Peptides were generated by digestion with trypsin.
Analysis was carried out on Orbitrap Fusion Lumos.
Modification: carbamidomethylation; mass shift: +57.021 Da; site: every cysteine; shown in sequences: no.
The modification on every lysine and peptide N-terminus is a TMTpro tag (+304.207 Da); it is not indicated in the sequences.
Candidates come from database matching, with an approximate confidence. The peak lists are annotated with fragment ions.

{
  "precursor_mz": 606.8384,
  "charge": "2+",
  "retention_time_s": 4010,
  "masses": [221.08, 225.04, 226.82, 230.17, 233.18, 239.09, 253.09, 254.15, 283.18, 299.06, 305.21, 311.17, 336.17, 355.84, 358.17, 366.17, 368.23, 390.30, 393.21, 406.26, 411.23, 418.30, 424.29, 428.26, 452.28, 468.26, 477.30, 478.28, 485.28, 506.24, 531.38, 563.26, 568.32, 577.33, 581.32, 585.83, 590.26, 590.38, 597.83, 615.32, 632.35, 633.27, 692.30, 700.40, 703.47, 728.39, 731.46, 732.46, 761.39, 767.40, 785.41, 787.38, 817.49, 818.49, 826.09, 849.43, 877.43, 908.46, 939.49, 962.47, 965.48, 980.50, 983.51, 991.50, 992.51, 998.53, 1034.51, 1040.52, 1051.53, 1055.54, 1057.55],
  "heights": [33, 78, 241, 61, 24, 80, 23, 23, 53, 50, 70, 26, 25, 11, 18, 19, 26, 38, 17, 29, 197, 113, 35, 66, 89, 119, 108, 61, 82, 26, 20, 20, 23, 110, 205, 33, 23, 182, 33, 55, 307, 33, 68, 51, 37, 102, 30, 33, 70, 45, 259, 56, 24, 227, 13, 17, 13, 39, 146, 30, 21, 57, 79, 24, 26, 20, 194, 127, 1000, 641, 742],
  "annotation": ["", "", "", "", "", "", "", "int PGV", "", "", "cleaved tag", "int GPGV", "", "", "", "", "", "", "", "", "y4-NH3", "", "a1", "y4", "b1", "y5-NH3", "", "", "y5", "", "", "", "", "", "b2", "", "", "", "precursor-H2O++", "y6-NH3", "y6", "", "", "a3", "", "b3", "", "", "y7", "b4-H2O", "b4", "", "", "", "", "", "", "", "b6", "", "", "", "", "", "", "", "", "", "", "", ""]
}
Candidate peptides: {"FEFGPGVR": "very high"}
Precursor mass error: -0.1 ppm; Share of listed intensity explained: 28%; Bonds covered: 5 of 7; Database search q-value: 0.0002